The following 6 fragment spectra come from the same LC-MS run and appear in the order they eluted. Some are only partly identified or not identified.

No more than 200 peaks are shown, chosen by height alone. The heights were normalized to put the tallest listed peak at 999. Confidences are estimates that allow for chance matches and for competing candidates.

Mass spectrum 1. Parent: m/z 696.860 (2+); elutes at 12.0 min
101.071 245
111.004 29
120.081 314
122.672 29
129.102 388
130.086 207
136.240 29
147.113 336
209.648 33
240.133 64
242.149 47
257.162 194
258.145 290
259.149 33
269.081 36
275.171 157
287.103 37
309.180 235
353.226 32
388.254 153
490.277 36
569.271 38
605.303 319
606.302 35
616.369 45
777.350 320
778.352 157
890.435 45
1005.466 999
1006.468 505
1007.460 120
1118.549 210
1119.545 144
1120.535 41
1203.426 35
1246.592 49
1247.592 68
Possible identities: no confident match

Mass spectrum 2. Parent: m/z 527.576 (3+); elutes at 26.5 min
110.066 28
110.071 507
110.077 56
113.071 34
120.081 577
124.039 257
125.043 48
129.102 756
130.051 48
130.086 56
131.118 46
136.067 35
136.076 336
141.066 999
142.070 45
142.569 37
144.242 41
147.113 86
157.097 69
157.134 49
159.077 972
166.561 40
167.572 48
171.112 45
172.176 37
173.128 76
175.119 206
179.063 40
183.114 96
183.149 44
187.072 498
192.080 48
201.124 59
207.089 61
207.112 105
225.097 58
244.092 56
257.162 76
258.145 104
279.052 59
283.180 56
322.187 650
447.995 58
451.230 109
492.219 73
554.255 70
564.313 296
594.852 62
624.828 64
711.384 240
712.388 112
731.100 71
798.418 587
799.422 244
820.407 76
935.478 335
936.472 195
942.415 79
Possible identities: no peptide assigned

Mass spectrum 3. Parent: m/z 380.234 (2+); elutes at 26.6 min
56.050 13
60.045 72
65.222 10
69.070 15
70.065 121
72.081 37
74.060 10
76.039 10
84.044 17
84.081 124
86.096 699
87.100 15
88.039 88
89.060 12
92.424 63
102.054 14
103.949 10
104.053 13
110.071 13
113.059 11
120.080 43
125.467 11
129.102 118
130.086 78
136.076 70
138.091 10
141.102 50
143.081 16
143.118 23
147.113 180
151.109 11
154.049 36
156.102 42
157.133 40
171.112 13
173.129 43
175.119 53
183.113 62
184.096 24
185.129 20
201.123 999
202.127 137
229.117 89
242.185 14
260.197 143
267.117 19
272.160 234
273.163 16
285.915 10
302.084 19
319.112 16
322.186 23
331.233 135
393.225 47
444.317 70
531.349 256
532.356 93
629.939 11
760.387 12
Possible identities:
1. DLSLALK - good
Share of listed intensity explained: 78% | Protein: Flagellar motor switch protein FliG (fliG, O25119) | Species: Helicobacter pylori
Peaks accounted for: 201.123: a2; 86.096: Imm-L/I; 531.349: y5; 272.160: int. SLA; 147.113: y1; 260.197: y2; 202.127: a2 isotope; 331.233: y3; 84.081: Imm-K-NH3; 129.102: y1-H2O; 532.356: y5 isotope; 229.117: b2; 88.039: a1; 130.086: y1-NH3; 60.045: Imm-S; 444.317: y4; 157.133: int. LA-CO; 185.129: int. LA; 273.163: int. SLA isotope; 87.100: Imm-L/I isotope; 242.185: y2-H2O

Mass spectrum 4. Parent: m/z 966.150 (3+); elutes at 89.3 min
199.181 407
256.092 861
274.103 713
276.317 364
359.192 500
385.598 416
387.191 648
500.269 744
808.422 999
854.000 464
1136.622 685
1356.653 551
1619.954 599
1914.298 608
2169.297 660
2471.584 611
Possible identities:
1. GSEILIDDNSEVSTNSVISKPTTNTFK - tentative
Peaks accounted for: 808.422: y7; 256.092: b3-H2O; 500.269: b5; 274.103: b3; 1136.622: y10; 387.191: b4; 359.192: a4

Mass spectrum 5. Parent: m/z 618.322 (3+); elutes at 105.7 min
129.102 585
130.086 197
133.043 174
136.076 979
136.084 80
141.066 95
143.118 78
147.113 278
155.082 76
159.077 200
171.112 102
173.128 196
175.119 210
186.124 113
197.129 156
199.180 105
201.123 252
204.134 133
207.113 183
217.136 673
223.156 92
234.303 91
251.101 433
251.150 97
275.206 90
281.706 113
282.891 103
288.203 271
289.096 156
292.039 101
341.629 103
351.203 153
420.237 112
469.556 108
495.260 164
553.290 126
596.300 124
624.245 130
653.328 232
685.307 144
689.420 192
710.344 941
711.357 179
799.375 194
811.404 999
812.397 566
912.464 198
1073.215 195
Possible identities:
1. MLDNQTILITGGTGSFGK - good
Share of listed intensity explained: 45% | Protein: UDP-N-acetylglucosamine 4,6-dehydratase (inverting) (pseB, O25511) | Species: Helicobacter pylori
Peaks accounted for: 811.404: y9; 710.344: y8; 217.136: a2; 129.102: y1-H2O; 147.113: y1; 653.328: y7; 912.464: b8-NH3; 130.086: y1-NH3; 799.375: b7-NH3; 495.260: y5; 351.203: y3; 685.307: b6-H2O; 204.134: y2; 596.300: y6; 186.124: y2-H2O

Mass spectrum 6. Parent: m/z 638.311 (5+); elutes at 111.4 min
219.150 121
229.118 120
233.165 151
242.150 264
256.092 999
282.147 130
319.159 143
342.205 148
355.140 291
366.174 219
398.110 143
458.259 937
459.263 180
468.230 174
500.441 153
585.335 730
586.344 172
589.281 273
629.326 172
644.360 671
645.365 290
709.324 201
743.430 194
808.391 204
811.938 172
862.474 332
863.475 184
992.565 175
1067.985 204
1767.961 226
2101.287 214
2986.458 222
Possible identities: none found

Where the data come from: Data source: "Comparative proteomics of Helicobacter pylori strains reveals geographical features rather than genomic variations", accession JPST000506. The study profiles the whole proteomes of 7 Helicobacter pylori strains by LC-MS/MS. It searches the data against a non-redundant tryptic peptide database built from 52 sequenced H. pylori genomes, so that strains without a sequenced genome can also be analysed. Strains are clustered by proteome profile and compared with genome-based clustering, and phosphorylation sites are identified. Conditions of this sample: organism: Helicobacter pylori. Proteolysis: trypsin.